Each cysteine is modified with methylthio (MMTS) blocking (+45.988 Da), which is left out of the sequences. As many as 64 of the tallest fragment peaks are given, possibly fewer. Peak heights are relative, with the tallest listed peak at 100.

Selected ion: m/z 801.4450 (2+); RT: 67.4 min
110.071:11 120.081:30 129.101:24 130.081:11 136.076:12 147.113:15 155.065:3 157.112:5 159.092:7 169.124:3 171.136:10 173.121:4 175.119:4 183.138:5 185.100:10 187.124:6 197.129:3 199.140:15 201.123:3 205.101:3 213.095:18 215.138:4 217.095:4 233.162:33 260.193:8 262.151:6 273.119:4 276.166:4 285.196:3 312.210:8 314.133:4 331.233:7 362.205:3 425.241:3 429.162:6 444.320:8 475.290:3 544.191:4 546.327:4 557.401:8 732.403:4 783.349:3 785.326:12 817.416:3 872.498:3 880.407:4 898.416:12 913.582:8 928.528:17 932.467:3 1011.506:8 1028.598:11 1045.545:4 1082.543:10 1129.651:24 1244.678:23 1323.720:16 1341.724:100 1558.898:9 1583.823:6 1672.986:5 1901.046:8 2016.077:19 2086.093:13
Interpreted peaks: [(120.081, "F immonium"), (129.101, "y1-18"), (147.113, "y1"), (233.162, "a2"), (260.193, "y2"), (314.133, "internal PDT"), (331.233, "y3"), (429.162, "internal PDTD"), (444.320, "y4"), (544.191, "internal PDTDD"), (557.401, "y5"), (913.582, "y8"), (1028.598, "y9"), (1129.651, "y10"), (1244.678, "y11"), (1323.720, "y12-18"), (1341.724, "y12")]
Putative IDs:
1. FIPDTDDQIILALK - 99%
Molecular formula: C74H120N16O23
Mass error: +2.6 ppm
Intensity explained: 50%
Cleavages seen: 10 of 13

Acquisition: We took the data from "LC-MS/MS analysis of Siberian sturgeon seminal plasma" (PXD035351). Source species: Acipenser baerii. Recorded for this sample: material: seminal plasma; treatment: LH-RH injection. Proteolytic enzyme: trypsin. Instrument of acquisition: Orbitrap Exploris 480.